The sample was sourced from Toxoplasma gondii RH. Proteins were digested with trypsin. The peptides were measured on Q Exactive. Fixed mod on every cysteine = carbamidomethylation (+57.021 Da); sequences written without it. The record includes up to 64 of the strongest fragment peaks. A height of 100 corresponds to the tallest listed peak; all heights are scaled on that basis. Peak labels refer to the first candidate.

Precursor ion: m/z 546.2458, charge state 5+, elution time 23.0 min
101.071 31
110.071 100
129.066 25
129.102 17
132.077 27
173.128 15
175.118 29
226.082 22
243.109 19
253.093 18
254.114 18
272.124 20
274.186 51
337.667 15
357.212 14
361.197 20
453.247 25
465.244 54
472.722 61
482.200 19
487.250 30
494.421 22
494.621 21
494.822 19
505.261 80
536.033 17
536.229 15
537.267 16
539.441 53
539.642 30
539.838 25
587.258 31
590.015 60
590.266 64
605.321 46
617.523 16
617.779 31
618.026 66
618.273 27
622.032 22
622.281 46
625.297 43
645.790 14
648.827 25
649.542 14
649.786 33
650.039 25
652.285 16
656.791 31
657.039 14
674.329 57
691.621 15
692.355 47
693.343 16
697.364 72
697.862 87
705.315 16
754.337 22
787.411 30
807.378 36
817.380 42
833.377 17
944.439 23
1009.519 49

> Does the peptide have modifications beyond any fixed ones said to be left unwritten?
None.

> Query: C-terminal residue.
Arginine (R).

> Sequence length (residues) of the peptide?
The peptide has 23 residues.

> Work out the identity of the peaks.
immonium H: 110.07
y7²⁺: 472.72
y5: 692.36
y4: 605.32
y10²⁺: 625.30
y6: 807.38
y14³⁺: 587.26
immonium Q: 101.07
y1: 175.12
y7: 944.44
y12²⁺: 754.34
b2-NH3: 226.08
y2: 361.20
b5-NH3: 482.20
b2: 243.11

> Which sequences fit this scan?
NQQGARPTDDHEEPAHHDSPFWR
Certainty: 0.99

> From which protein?
ribose-phosphate diphosphokinase (BN1205_087410, B9QPX7), residues 202 to 224.

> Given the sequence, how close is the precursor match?
Error -1.6 ppm vs. calculated m/z 546.2467.

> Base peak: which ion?
m/z 110.071 is immonium H: the immonium ion of histidine.